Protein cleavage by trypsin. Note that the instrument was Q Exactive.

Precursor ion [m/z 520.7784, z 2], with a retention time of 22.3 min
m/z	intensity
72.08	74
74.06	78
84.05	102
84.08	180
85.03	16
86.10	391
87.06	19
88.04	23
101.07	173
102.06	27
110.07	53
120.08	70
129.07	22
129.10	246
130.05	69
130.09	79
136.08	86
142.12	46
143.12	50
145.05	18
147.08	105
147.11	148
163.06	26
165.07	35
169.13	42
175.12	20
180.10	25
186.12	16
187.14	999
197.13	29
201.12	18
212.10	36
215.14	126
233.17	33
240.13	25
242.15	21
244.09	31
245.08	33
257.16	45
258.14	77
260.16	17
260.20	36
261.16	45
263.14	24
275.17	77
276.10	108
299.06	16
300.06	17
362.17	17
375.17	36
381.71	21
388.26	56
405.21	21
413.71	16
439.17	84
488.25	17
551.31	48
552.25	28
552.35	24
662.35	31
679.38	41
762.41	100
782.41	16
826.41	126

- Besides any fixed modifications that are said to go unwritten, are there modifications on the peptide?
  Yes. Modification entry: oxidation on M3.

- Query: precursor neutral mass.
  The m/z less the proton mass (1.00728), all multiplied by 2, is 1039.542 Da.

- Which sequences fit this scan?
  TIM(ox)QYLQK
Reliability: almost certain

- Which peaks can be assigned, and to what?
  y1 147.11, y2 275.17, y3 388.26, y4 551.31, y5 679.38, y6 826.41, y6++ 413.71, b2 215.14, b3 362.17, y1-H2O 129.10, y1-NH3 130.09, y2-H2O 257.16, y2-NH3 258.14, y5-NH3 662.35, y6-CH4SO 762.41, y6-CH4SO++ 381.71, b2-H2O 197.13, a1 74.06, a2 187.14, int. LQ 242.15, int. M(ox)Q 276.10, int. QYL 405.21, int. M(ox)QY 439.17, imm Q-NH3 84.05, imm K-NH3 84.08, imm L/I 86.10, imm Q 101.07, imm Y 136.08

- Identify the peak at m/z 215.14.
  Peak m/z 215.14 -> b2: the first 2 residues (TI), charge 1+.